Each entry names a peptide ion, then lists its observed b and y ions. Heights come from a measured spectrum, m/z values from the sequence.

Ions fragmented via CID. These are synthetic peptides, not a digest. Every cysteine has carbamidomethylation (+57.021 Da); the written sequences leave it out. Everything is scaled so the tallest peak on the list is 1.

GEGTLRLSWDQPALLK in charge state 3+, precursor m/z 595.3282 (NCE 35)
```
1057.5676 | 0.010 = y9
1000.5211 | 0.020 = b9
970.5356 | 0.060 = y8
819.4359 | 0.060 = b15++
814.4418 | 0.050 = b8
799.4567 | 1.000 = y14++
784.4564 | 0.120 = y7
770.9459 | 0.070 = y13++
762.8939 | 0.020 = b14++
727.4097 | 0.020 = b7
720.4221 | 0.170 = y12++
670.8333 | 0.030 = b12++
669.4294 | 0.080 = y6
663.8801 | 0.040 = y11++
622.3069 | 0.080 = b11++
614.3256 | 0.040 = b6
585.8295 | 0.030 = y10++
558.2776 | 0.060 = b10++
541.3708 | 0.180 = y5
529.2875 | 0.030 = y9++
500.7642 | 0.050 = b9++
485.7715 | 0.060 = y8++
407.7245 | 0.040 = b8++
392.7318 | 0.020 = y7++
345.1405 | 0.020 = b4
260.1969 | 0.020 = y2
244.0928 | 0.010 = b3
187.0713 | 0.050 = b2
```

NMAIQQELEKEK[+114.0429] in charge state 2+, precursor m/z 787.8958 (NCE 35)
```
1329.7009 | 0.140 = y10
1314.6359 | 0.660 = b11
1258.6637 | 0.300 = y9
1185.5933 | 0.170 = b10
1145.5797 | 0.490 = y8
1057.4983 | 0.280 = b9
1017.5211 | 0.330 = y7
928.4557 | 0.150 = b8
889.4625 | 0.350 = y6
815.3716 | 0.130 = b7
760.4199 | 0.670 = y5
730.8743 | 1.000 = y11++
686.3290 | 0.100 = b6
665.3541 | 0.330 = y10++
657.8215 | 0.040 = b11++
647.3359 | 0.410 = y4
629.8355 | 0.210 = y9++
573.2935 | 0.040 = y8++
558.2704 | 0.080 = b5
518.2933 | 0.720 = y3
509.2642 | 0.010 = y7++
445.2349 | 0.020 = y6++
430.2119 | 0.210 = b4
390.1983 | 0.150 = y2
317.1278 | 0.500 = b3
261.1557 | 0.280 = y1
246.0907 | 0.180 = b2
```

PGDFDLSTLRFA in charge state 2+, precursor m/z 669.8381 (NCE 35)
```
1241.6161 | 0.157 = y11
1184.5946 | 0.135 = y10
1102.5527 | 0.112 = b10
1069.5676 | 0.180 = y9
946.4517 | 0.045 = b9
922.4993 | 0.472 = y8
833.3676 | 0.056 = b8
807.4723 | 1.000 = y7
732.3199 | 0.090 = b7
694.3882 | 0.955 = y6
645.2878 | 0.146 = b6
625.3142 | 0.382 = b11++
621.3117 | 0.045 = y11++
607.3562 | 0.416 = y5
592.8010 | 0.045 = y10++
551.7800 | 0.978 = b10++
535.2875 | 0.056 = y9++
532.2038 | 0.764 = b5
506.3085 | 0.202 = y4
417.1768 | 0.180 = b4
393.2245 | 0.236 = y3
270.1085 | 0.259 = b3
237.1234 | 0.022 = y2
```

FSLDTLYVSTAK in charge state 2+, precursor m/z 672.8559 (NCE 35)
```
1198.5990 | 0.091 = b11
1197.6361 | 0.164 = y11
1127.5619 | 0.018 = b10
1110.6041 | 0.964 = y10
1026.5143 | 0.127 = b9
997.5201 | 1.000 = y9
939.4822 | 0.309 = b8
882.4931 | 0.873 = y8
840.4138 | 0.218 = b7
781.4454 | 0.727 = y7
668.3614 | 0.218 = y6
564.2664 | 0.218 = b5
555.8057 | 0.200 = y10++
505.2980 | 0.563 = y5
463.2187 | 0.473 = b4
406.2296 | 0.964 = y4
348.1918 | 0.036 = b3
334.6843 | 0.036 = y6++
319.1976 | 0.273 = y3
235.1077 | 0.255 = b2
218.1499 | 0.055 = y2
```

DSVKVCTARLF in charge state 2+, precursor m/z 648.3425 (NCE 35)
```
1017.5146 | 0.020 = b9
994.5502 | 0.190 = y8
866.4553 | 0.910 = y7
861.4135 | 0.040 = b8
790.3763 | 0.020 = b7
767.3868 | 1.000 = y6
689.3287 | 0.040 = b6
607.3562 | 0.160 = y5
590.8290 | 0.500 = y10++
565.8030 | 0.160 = b10++
547.3130 | 0.100 = y9++
529.2980 | 0.220 = b5
509.2609 | 0.270 = b9++
506.3085 | 0.070 = y4
497.7787 | 0.540 = y8++
435.2714 | 0.070 = y3
431.2104 | 0.010 = b8++
430.2296 | 0.060 = b4
302.1347 | 0.020 = b3
279.1703 | 0.020 = y2
```